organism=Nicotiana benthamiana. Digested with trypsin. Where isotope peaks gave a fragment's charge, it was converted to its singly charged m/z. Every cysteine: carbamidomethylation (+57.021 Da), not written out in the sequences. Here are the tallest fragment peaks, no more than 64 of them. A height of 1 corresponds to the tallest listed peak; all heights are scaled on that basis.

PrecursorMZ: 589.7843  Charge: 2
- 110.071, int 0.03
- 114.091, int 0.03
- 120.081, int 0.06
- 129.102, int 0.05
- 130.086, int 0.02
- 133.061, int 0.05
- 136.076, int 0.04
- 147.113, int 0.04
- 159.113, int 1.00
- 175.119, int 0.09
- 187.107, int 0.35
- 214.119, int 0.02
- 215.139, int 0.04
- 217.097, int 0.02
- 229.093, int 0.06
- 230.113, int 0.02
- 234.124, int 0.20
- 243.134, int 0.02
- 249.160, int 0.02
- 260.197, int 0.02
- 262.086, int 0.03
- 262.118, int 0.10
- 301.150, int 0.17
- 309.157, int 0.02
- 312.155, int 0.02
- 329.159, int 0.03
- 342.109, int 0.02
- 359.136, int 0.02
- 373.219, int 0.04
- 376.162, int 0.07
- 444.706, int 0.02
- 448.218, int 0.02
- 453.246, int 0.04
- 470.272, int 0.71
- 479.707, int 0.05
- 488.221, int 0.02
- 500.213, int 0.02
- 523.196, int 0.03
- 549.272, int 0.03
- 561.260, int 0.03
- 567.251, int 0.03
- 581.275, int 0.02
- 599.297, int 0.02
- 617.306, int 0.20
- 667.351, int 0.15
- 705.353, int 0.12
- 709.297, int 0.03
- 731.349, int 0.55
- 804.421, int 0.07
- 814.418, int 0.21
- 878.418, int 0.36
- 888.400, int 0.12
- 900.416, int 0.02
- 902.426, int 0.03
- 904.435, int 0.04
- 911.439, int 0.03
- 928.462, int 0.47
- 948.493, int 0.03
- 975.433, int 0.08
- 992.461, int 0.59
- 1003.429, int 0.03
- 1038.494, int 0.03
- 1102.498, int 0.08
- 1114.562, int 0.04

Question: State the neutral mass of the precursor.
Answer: From (m/z − 1.00728) × 2 we get 1177.554 Da.

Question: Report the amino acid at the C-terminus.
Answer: R, that is, arginine.

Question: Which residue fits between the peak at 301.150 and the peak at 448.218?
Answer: The gap amounts to 147.068; the matching residue is phenylalanine (F) at residue mass 147.068.

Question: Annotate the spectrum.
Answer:
immonium F 120.081
a2 159.113
y1 175.119
b2 187.107
internal-VN 214.119
internal-NF-CO 234.124
internal-NM[+15.9949] 262.086
internal-NF 262.118
b3 301.150
y5++ 309.157
internal-NM[+15.9949]P 359.136
y3 373.219
internal-NFN 376.162
b4 448.218
y4-NH3 453.246
y4 470.272
y8-NH3++ 488.221
internal-NFNM[+15.9949] 523.196
prec-NH3++ 581.275
y5-H2O 599.297
y5 617.306
y6-CH4SO 667.351
b6 709.297
y6 731.349
y7-CH4SO 814.418
y7 878.418
y8-CH4SO 928.462
y8-NH3 975.433
y8 992.461

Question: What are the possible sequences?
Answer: SVNFNM[+15.9949]PPTR, confident

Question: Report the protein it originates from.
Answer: DNA-damage-repair/toleration protein DRT111, chloroplastic (LOC104245365, A0A1U7YBD3, Nicotiana sylvestris), residues 275 to 284 (shared; other genes: 1).

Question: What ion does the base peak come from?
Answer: The peak at m/z 159.113 is assigned to a2, which represents the first 2 residues (SV), charge 1+, minus CO.